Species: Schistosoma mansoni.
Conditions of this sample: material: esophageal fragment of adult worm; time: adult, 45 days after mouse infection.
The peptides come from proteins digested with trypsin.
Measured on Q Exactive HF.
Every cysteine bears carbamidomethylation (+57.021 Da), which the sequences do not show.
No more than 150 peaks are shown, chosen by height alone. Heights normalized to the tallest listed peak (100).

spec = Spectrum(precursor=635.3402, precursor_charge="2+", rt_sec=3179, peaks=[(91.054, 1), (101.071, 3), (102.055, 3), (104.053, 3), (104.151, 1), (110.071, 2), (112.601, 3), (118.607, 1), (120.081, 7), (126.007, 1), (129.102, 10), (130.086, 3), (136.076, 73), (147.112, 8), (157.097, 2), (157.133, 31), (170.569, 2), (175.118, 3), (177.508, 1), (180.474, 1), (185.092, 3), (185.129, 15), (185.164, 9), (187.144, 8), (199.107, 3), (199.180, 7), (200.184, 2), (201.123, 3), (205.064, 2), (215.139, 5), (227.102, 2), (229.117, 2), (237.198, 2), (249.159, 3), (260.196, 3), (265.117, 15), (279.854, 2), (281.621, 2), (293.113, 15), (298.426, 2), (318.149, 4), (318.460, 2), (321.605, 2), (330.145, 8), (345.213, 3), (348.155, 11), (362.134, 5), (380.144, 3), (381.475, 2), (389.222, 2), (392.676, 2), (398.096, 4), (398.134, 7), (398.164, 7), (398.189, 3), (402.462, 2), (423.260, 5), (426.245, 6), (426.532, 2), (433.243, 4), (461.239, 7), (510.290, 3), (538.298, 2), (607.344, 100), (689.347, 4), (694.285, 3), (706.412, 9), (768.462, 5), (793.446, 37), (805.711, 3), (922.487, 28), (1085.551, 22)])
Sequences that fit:
#1 ALYESVPSYLK	99%
Monoisotopic mass: 1268.6653 Da | Precursor mass error: +0.5 ppm | Intensity explained: 74% | Backbone bonds with an ion: 9 of 10 | Protein: Uncharacterized protein (G4LWS5) | Protein positions: 99-109 | Protein's organism: Schistosoma mansoni | Neutral mass: 1268.666 Da
Peak annotations:
147.11: y1 +K
260.20: y2 +L
423.26: y3 +Y
510.29: y4 +S
607.34: y5 +P
706.41: y6 +V
793.45: y7 +S
922.49: y8 +E
1085.55: y9 +Y
185.13: b2 +AL
129.10: y1-H2O
130.09: y1-NH3
157.13: a2
157.10: internal PS-CO
185.09: internal PS
265.12: internal YE-CO
293.11: internal YE
330.15: internal PSY-H2O
348.16: internal PSY
362.13: internal YES-H2O
380.14: internal YES
461.24: internal PSYL
102.06: imm. E
136.08: imm. Y